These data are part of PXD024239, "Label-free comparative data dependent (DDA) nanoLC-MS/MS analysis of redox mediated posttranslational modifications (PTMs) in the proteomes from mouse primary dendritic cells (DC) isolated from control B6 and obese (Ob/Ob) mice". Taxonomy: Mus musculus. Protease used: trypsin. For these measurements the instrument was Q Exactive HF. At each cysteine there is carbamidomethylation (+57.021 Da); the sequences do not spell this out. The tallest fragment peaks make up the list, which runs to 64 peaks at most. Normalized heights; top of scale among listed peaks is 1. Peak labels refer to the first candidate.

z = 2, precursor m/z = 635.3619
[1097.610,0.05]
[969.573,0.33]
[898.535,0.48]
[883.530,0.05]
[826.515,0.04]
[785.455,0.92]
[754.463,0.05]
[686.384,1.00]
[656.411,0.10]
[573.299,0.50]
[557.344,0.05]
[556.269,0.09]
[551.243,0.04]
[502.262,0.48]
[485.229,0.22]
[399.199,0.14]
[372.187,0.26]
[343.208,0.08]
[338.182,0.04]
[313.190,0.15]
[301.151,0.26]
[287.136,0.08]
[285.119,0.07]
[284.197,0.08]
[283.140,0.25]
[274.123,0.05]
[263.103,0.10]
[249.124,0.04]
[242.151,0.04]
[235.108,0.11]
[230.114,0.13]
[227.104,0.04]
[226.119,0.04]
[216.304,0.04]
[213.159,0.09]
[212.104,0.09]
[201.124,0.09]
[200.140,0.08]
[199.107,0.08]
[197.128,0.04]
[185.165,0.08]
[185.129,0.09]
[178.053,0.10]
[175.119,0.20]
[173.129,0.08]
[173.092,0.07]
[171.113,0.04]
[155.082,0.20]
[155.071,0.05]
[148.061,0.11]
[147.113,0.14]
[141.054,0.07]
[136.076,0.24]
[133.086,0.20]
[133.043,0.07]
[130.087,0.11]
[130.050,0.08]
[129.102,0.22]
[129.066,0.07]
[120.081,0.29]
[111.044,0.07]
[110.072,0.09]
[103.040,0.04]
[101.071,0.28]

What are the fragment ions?
immonium Q at 101.071; y1-H2O at 130.050; y1 at 148.061; b2-H2O at 155.082; int. PT-CO at 171.113; b2 at 173.092; int. AL at 185.129; int. LV-CO at 185.165; int. PT at 199.107; int. TQ-H2O at 212.104; int. LV at 213.159; int. TQ at 230.114; b3-H2O at 283.140; int. ALV at 284.197; y2-NH3 at 287.136; b3 at 301.151; int. QAL at 313.190; b4 at 372.187; y4 at 502.262; y5-NH3 at 556.269; y5 at 573.299; y6 at 686.384; y7 at 785.455; y8 at 898.535; y9 at 969.573

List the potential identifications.
ATQALVLAPTRE, 0.99

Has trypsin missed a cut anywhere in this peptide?
It contains 1, located after R11.

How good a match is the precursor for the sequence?
The deviation from the calculated m/z of 635.3617 is +0.3 ppm.

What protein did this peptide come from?
Eukaryotic initiation factor 4A-I (Eif4a1, P60843), residues 100 to 111.